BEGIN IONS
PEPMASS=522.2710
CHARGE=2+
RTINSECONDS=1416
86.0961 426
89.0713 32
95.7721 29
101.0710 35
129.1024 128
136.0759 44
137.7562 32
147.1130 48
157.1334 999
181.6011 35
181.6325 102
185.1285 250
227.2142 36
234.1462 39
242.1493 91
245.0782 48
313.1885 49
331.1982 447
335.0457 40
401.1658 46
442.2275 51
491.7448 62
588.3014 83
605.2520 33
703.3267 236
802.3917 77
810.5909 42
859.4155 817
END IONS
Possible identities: {"AIGVDEQPSK": "firm"}
Chemical formula: C44H74N12O17
Share of listed intensity explained: 89%
Backbone bonds with an ion: 7 of 9
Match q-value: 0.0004
Cleavage: one end was not made by the enzyme
Peak annotations: 86.10 is imm(L/I), 101.07 is imm(Q), 129.10 is y1-H2O+, 147.11 is y1+, 157.13 is a2+, 185.13 is b2+, 234.15 is y2+, 242.15 is b3+, 245.08 is internal DE, 313.19 is y3-H2O+, 331.20 is y3+, 401.17 is internal GVDE, 442.23 is y4-NH3+, 588.30 is y5+, 703.33 is y6+, 802.39 is y7+, 859.42 is y8+

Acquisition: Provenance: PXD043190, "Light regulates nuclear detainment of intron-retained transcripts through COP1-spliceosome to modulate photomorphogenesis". organism=Arabidopsis thaliana. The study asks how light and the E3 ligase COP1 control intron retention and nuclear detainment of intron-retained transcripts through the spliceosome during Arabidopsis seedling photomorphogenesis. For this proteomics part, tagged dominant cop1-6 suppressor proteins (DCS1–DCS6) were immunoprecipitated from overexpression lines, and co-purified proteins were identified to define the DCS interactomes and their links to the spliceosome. Recorded for this sample: genotype: DCS1 overexpression (YFP tag); treatment: immunoprecipitation bait DCS1 (YFP tag). Enzyme used for proteolysis: trypsin. MS instrument: Orbitrap Fusion | fragmentation: HCD.